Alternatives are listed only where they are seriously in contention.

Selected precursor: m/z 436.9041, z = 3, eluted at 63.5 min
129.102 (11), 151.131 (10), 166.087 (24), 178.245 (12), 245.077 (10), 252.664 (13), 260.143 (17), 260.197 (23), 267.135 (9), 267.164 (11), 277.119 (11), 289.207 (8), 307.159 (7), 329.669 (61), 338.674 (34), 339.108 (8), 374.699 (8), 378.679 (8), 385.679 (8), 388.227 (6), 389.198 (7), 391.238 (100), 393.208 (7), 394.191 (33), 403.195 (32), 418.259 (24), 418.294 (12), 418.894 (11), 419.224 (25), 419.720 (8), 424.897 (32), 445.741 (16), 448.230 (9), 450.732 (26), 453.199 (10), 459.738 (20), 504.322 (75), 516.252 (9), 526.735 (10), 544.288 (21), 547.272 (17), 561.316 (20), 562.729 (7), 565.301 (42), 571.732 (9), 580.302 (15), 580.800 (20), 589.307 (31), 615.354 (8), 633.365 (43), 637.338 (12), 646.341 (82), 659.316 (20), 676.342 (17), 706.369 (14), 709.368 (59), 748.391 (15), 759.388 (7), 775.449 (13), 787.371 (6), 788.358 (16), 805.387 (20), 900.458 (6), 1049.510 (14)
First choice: QRYLDELMKL, 0.99
Theoretical neutral mass: 1307.6908 Da
Bonds covered: 7 of 9
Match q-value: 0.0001
Source protein: Ras GTPase-activating-like protein IQGAP1 (IQGAP1, P46940)
Protein's organism: Homo sapiens
Neutral mass: 1307.690 Da
Peak identities: {"y2": 260.20, "y3": 391.24, "y4": 504.32, "y4²⁺": 252.66, "y5": 633.37, "y6": 748.39, "y6²⁺": 374.70, "b3": 448.23, "b4": 561.32, "b5": 676.34, "b5²⁺": 338.67, "b6": 805.39, "b6²⁺": 403.20, "b7²⁺": 459.74, "b8": 1049.51, "b9²⁺": 589.31, "y5-H2O": 615.35, "b4-NH3": 544.29, "b5-NH3": 659.32, "b5-H2O²⁺": 329.67, "b6-H2O": 787.37, "b6-NH3": 788.36, "b6-H2O²⁺": 394.19, "b7-H2O": 900.46, "b7-H2O²⁺": 450.73, "b8-H2O²⁺": 516.25, "b9-H2O²⁺": 580.30, "int. DE": 245.08, "int. MK": 260.14, "b9-H2O²⁺ isotope": 580.80}

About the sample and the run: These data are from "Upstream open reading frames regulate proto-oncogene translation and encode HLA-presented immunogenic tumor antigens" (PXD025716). The sample derives from Homo sapiens. Sample details: material: CD34-enriched hematopoietic progenitor cells from mobilized blood; clinical group: benign (no hematological malignancy); extract: HLA class I peptides (W6/32 immunoaffinity); method: nano-LC-MS/MS, Orbitrap Fusion Lumos, CID, positive. Protease digestion: not performed. MS/MS fragmentation: CID.